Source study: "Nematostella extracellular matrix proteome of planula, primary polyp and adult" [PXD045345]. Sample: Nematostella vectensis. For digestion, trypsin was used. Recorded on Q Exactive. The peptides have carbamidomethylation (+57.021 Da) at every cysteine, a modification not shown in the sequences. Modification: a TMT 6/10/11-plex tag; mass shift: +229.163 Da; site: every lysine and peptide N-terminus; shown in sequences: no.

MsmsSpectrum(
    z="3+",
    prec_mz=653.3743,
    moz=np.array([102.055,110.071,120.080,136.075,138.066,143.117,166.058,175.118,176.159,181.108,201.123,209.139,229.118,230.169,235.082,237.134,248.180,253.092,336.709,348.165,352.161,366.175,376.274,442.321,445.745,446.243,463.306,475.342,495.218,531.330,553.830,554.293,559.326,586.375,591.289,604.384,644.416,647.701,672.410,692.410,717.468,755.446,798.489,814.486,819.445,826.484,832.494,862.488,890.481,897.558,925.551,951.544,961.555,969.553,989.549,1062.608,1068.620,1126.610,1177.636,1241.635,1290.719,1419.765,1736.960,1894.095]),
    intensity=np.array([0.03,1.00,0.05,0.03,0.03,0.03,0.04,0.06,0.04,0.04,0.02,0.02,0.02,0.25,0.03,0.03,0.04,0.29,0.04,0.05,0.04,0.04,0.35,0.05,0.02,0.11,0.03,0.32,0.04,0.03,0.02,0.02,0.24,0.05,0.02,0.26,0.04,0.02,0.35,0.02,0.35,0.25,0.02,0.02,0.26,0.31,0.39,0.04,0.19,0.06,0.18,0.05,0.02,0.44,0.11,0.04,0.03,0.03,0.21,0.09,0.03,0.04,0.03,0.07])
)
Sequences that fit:
* SELLM[Oxidation]AVHDLEVK (almost certain, 99%)
Modified residues: oxidation on M5; Elemental formula: C81[13C]8H150N18[15N]2O26S; Matched intensity: 89%; Bonds covered: 11 of 12; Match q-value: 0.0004; From protein: Negative elongation factor B (NEMVEDRAFT_v1g195244, A7T0W2); Protein positions: 230-242; Species: Nematostella vectensis; Observed mass: 1957.101 Da; Order not shown by the fragments: S1-E2
Peak identities: Imm-E at 102.055 | Imm-H at 110.071 | int. DL-CO at 201.123 | int. VH-CO at 209.139 | int. DL at 229.118 | tag ion at 230.169 | int. VH at 237.134 | int. HD at 253.092 | int. VHD at 352.161 | int. HDL at 366.175 | y1 at 376.274 | b2 at 446.243 | y2 at 475.342 | int. HDLE at 495.218 | a3 at 531.330 | b3 at 559.326 | y3-H2O at 586.375 | y3 at 604.384 | a4 at 644.416 | precursor-NH3^3 at 647.701 | b4 at 672.410 | y4 at 717.468 | b5-CH4SO at 755.446 | y5-H2O at 814.486 | b5 at 819.445 | b6-CH4SO at 826.484 | y5 at 832.494 | a6 at 862.488 | b6 at 890.481 | b7-CH4SO at 925.551 | y6-H2O at 951.544 | a7 at 961.555 | y6 at 969.553 | b7 at 989.549 | b8-CH4SO at 1062.608 | y7 at 1068.620 | b8 at 1126.610 | b9-CH4SO at 1177.636 | b9 at 1241.635 | b10-CH4SO at 1290.719 | b11-CH4SO at 1419.765